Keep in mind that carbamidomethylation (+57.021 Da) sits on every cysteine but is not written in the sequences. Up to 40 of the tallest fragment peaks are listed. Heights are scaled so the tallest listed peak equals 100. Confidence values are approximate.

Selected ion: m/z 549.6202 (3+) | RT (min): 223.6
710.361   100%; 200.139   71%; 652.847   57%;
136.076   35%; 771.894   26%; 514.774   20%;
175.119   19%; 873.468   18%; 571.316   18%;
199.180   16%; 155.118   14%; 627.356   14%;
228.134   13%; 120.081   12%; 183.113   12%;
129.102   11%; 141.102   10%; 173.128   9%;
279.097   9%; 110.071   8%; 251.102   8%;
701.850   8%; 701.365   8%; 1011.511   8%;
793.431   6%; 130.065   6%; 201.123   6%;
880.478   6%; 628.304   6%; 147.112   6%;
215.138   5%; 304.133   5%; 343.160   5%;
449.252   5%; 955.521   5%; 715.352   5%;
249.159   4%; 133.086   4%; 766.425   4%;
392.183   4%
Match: NIDYLMNRPQNLR, 99%
PTMs: none; Chemical formula: C70H115N23O21S; Monoisotopic mass: 1645.8359 Da; Precursor error: +1.8 ppm; Share of listed intensity explained: 67%; From protein: A-kinase anchor protein 4 (AKAP4, Q5JQC9); Taxon: Homo sapiens; Precursor neutral mass: 1645.839 Da; Order taken from the database: N1-I2, N7-R8, P9-L12
Explained peaks:
imm(Y)	136.076
y1	175.119
a2	200.139
b2	228.134
DY-CO internal	251.102
DY internal	279.097
b3	343.160
IDY internal	392.183
y7 2+	449.252
y8 2+	514.774
y9 2+	571.316
y5	627.356
y10 2+	652.847
y11-NH3 2+	701.850
y11 2+	710.361
y6-NH3	766.425
y7-NH3	880.478
y8-NH3	1011.511

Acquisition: Sampled organism(s): Homo sapiens. Sample details: material: ejaculated spermatozoa. The data were collected using HCD fragmentation.